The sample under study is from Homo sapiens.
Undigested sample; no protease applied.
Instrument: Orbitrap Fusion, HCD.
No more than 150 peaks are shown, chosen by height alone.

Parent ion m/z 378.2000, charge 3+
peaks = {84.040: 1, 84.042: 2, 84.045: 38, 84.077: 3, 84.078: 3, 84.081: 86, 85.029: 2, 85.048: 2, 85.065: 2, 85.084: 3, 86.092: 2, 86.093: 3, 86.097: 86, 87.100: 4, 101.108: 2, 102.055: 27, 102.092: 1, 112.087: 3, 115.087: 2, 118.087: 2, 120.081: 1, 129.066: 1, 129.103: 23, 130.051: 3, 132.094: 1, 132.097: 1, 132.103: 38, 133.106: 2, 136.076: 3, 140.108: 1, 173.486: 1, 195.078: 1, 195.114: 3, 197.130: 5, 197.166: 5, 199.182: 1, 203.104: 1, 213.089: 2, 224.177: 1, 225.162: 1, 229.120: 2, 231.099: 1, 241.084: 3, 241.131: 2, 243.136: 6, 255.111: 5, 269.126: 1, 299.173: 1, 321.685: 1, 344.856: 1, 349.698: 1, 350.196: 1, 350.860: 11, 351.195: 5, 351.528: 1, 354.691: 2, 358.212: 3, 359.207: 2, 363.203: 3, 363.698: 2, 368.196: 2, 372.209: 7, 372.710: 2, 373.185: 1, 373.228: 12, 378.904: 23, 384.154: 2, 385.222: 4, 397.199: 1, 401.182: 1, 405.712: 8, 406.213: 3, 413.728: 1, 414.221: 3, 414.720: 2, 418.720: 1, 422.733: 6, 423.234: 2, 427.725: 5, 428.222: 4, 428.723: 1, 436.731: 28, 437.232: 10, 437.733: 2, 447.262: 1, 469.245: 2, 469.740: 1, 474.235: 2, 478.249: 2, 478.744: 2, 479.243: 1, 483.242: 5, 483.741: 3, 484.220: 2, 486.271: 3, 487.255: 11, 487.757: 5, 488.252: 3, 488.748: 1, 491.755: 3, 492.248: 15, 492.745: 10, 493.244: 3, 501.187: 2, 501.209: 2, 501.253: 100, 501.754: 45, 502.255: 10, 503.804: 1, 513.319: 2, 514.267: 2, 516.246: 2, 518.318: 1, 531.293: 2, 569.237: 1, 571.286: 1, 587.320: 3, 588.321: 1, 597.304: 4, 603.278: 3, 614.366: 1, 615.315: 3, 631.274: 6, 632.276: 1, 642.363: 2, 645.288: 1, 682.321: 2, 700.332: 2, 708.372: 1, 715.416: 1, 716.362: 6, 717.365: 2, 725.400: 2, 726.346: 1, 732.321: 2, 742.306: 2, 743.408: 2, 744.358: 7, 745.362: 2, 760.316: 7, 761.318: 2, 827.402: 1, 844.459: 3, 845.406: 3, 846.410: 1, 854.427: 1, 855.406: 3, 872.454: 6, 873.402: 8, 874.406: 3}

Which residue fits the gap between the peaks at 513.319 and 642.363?
A gap of 129.044 fits glutamate (E), residue mass 129.043.

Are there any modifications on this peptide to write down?
The answer is no.

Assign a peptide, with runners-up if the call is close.
KLDRETEEL - 0.98

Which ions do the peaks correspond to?
132.103  y1
513.319  b4
642.363  b5
321.685  b5(2+)
743.408  b6
372.209  b6(2+)
872.454  b7
436.731  b7(2+)
501.253  b8(2+)
243.136  y2-18
873.402  y7-18
224.177  b2-18
225.162  b2-17
725.400  b6-18
363.203  b6-18(2+)
363.698  b6-17(2+)
427.725  b7-18(2+)
492.248  b8-18(2+)
101.108  a1
614.366  a5
715.416  a6
844.459  a7
203.104  internal ET-28
213.089  internal ET-18
229.120  internal LD
231.099  internal ET
385.222  internal LDR
401.182  internal DRE
514.267  internal LDRE
516.246  internal RETE
84.045  immonium E-18
84.081  immonium K-17
86.097  immonium L/I
102.055  immonium E
112.087  immonium R-17
87.100  immonium L/I+i
133.106  y1+i
372.710  b6(2+)+i
437.232  b7(2+)+i
437.733  b7(2+)+2i
492.745  b8-18(2+)+i
493.244  b8-18(2+)+2i
501.754  b8(2+)+i
502.255  b8(2+)+2i
874.406  y7-18+i

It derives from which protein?
Endothelial differentiation-related factor 1 (EDF1, O60869), residues 60 to 68.

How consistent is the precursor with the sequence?
Error in ppm: +0.9 (calculated m/z 378.1997).

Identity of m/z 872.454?
The peak at m/z 872.454 is the ion b7, which here means the first 7 residues (KLDRETE), charge 1+.

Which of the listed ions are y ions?
y1.